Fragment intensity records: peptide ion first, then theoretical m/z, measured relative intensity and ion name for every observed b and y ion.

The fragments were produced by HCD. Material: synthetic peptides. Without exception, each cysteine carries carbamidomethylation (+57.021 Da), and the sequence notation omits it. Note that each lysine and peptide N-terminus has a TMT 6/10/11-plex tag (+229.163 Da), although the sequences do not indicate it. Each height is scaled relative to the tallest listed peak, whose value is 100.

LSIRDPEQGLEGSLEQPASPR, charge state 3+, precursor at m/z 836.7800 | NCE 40
175.1190	100	y1
272.1717	59	y2
343.2543	81	b1
350.2394	24	b4 2+
359.2037	30	y3
407.7528	63	b5 2+
430.2863	75	b2
520.8005	17	b7 2+
527.2936	81	y5
543.3704	60	b3
584.8298	16	b8 2+
613.3406	29	b9 2+
655.3522	57	y6
669.8826	14	b10 2+
699.4715	8	b4
734.4039	21	b11 2+
762.9146	19	b12 2+
806.4306	29	b13 2+
897.4789	17	y8
984.5109	21	y9
1041.5323	43	y10
1167.6106	11	b20 2+
1170.5750	24	y11
1225.6738	11	b9
1340.6804	13	y13
1694.8344	11	y16

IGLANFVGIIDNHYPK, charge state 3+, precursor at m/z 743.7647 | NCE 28
343.2543	5	b1
376.2757	10	y1
387.2290	10	y4 2+
444.2505	14	y5 2+
473.3285	100	y2
501.7639	10	y6 2+
558.3060	10	y7 2+
636.3918	33	y3
643.3588	5	y9 2+
698.4398	10	b5
773.4507	5	y4
797.4512	48	b13 2+
845.5082	10	b6
878.9828	33	b14 2+
944.0200	5	y15 2+
944.5767	10	b7
1001.5981	14	b8
1002.5206	10	y6
1114.6823	10	b9
1342.7932	10	b11
1456.8362	10	b12

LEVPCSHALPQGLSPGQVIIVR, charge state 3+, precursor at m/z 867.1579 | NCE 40
175.1190	23	y1
274.1874	3	y2
343.2543	20	b1
387.2714	2	y3
472.2969	54	b2
500.3555	4	y4
526.7734	28	b7 2+
562.2920	13	b8 2+
571.3653	100	b3
599.4239	3	y5
618.8340	2	b9 2+
668.4180	4	b4
784.5040	4	y7
828.4487	32	b5
881.5567	27	y8
915.4807	57	b6
968.5887	19	y9
1052.5397	8	b7
1081.6729	5	y10
1123.5768	5	b8
1138.6942	21	y11
1236.6608	3	b9
1266.7528	7	y12
1363.8057	63	y13
1476.8896	8	y14
1547.9268	3	y15

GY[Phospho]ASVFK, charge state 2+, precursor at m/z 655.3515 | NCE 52
287.1917	100	b1
376.2757	34	y1
523.3442	16	y2
530.2213	30	b2
601.2584	15	b3
622.4125	2	y3
688.2905	9	b4
709.4446	2	y4
787.3589	2	b5

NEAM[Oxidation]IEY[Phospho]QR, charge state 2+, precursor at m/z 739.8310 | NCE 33
175.1190	58	y1
303.1775	6	y2
344.2131	40	b1
473.2557	60	b2
544.2928	37	b3
546.2072	48	y3
675.2498	17	y4
691.3282	100	b4
788.3339	17	y5
804.4123	16	b5
933.4549	22	b6
935.3693	5	y6
1006.4064	13	y7
1135.4490	3	y8
1176.4846	6	b7
1304.5431	9	b8

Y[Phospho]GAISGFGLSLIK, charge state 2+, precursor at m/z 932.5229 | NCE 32
376.2757	100	y1
473.1999	24	b1
489.3598	32	y2
530.2213	8	b2
601.2584	30	b3
602.4438	19	y3
689.4759	31	y4
714.3425	40	b4
801.3745	14	b5
802.5599	9	y5
858.3960	9	b6
859.5814	27	y6
1005.4644	18	b7
1006.6498	9	y7
1062.4858	12	b8
1063.6713	21	y8
1150.7034	34	y9
1175.5699	16	b9
1262.6019	3	b10
1263.7874	10	y10
1334.8245	4	y11
1375.6860	7	b11
1391.8459	9	y12
1488.7701	21	b12

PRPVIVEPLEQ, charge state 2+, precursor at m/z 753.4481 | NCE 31
147.0764	34	y1
276.1190	16	y2
389.2031	3	y3
396.7683	3	b5 2+
446.3025	9	b6 2+
483.3241	4	b2
486.2558	53	y4
510.8238	60	b7 2+
559.3502	68	b8 2+
615.2985	3	y5
615.8922	49	b9 2+
679.4453	4	b4
680.4135	100	b10 2+
792.5293	9	b5
891.5977	21	b6
1020.6403	92	b7
1230.7771	26	b9
1359.8197	20	b10